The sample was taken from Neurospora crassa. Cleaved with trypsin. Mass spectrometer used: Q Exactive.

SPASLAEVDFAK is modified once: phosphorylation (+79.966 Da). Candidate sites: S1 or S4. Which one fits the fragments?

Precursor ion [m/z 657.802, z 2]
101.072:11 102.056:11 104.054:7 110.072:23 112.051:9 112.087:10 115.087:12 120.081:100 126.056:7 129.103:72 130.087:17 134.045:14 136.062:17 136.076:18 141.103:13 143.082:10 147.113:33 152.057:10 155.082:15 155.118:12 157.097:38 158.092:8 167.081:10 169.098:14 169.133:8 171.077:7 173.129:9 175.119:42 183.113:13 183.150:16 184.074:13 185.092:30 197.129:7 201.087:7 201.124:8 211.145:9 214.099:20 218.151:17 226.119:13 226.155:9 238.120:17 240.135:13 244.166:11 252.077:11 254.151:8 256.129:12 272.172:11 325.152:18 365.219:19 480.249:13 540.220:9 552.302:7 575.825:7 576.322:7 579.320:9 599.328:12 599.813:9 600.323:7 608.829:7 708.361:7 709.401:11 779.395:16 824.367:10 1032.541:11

Position of the modification: S4. Written out: SPAS[Phospho]LAEVDFAK. The ion evidence from b2 at 185.092 and b3 at 256.129 matches a modified S4 and not a modification on S1.

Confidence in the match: 0.95
Identified fragments:
102.06 → immonium E
120.08 → immonium F
129.10 → y1-H2O
130.09 → y1-NH3
147.11 → y1
157.10 → a2
167.08 → b2-H2O
185.09 → b2
201.12 → y2-NH3
218.15 → y2
238.12 → b3-H2O
256.13 → b3
325.15 → b4-H3PO4
365.22 → y3
480.25 → y4
579.32 → y5
708.36 → y6
779.40 → y7
1032.54 → y10-H3PO4